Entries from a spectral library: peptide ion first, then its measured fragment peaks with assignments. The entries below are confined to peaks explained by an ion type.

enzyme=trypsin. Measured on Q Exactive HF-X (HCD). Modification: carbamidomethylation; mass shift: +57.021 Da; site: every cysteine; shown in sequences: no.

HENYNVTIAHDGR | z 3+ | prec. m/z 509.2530
110.073 [10000] = imm(H)
555.272 [9696] = y5
668.359 [6379] = y6
658.264 [5850] = b5
136.078 [5801] = imm(Y)
769.405 [5192] = y7
232.144 [4830] = y2
484.231 [4561] = y4
757.341 [3986] = b6
175.122 [2934] = y1
420.694 [2513] = b7-H2O²⁺
242.621 [2487] = y4²⁺
544.225 [2435] = b4
278.140 [2397] = y5²⁺
267.114 [2121] = b2
840.375 [2094] = b7-H2O
347.173 [2076] = y3
329.639 [1733] = b5²⁺
Reliability: 0.99

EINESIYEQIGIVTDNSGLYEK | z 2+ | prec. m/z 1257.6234
1295.667 [10000] = y12
1125.559 [6523] = y10
1026.489 [5562] = y9
668.335 [3562] = b6-H2O
555.249 [3479] = b5-H2O
1408.748 [2957] = y13
244.097 [2395] = int(NE)
810.413 [2325] = y7
439.226 [2188] = y3
313.119 [2133] = int(NES-H2O)
1828.930 [2126] = y16
573.259 [1940] = b5
339.171 [1824] = b3-H2O
1665.852 [1465] = y15
1238.641 [1436] = y11
468.215 [1433] = b4-H2O
357.182 [1421] = b3
696.366 [1410] = y6
1106.519 [1395] = b9
486.226 [1385] = b4
609.333 [1362] = y5
1536.813 [1355] = y14
686.348 [1250] = b6
1219.606 [1235] = b10
978.454 [1218] = b8
147.115 [1183] = y1
331.130 [1179] = int(NES)
1519.797 [1081] = y14-NH3
849.414 [1072] = b7
276.160 [864] = y2
129.104 [821] = y1-H2O
1201.586 [798] = b10-H2O
960.446 [792] = b8-H2O
421.176 [729] = int(YEQ)
831.404 [711] = b7-H2O
215.142 [710] = a2
832.390 [699] = b7-NH3
1088.507 [617] = b9-H2O
293.118 [608] = int(YE)
534.266 [594] = int(IYEQ)
130.088 [588] = y1-NH3
Reliability: 0.90

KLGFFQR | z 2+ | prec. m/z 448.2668
654.345 [10000] = y5
767.430 [7158] = y6
175.121 [4637] = y1
120.083 [3432] = imm(F)
446.280 [1093] = b4
439.755 [971] = parent-NH3²⁺
158.095 [854] = y1-NH3
450.251 [793] = y3
101.109 [709] = a1
242.190 [672] = b2
303.182 [638] = y2
286.155 [630] = y2-NH3
597.322 [588] = y4
Reliability: 0.99